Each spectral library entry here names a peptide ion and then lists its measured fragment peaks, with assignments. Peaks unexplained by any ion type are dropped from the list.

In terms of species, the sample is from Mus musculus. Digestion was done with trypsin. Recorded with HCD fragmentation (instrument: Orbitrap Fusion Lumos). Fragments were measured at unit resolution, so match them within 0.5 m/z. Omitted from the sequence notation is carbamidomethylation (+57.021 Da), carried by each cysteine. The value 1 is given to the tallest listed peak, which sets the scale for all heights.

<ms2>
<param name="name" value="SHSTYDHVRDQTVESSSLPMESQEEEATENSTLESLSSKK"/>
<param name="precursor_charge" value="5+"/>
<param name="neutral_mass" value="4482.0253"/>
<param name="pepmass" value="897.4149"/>
<mz_values>129.14 225.12 345.17 449.45 649.36 714.57 763.75 778.66 812.89 819.18 828.55 959.12 1006.66 1015.63 1049.28 1079.71 1113.75 1179.25 1218.83 1227.79 1423.61</mz_values>
<intensity_values>0.03 0.05 0.02 0.03 0.06 0.08 0.09 0.05 0.18 0.83 0.18 0.30 0.46 0.36 0.19 0.13 0.20 0.11 0.10 1.00 0.02</intensity_values>
<ann>"y1-H2O" "b2" "y3-NH3" "y4" "y6" "b12²⁺" "b13²⁺" "y7" "y15²⁺ or y22-H2O³⁺" "y22³⁺" "b14²⁺ or b7" "b17²⁺" "b18-H2O²⁺" "b18²⁺" "y19²⁺" "y10" "y20²⁺" "y21²⁺" "y22-H2O²⁺" "y22²⁺" "y13"</ann>
</ms2>
Confidence: 0.98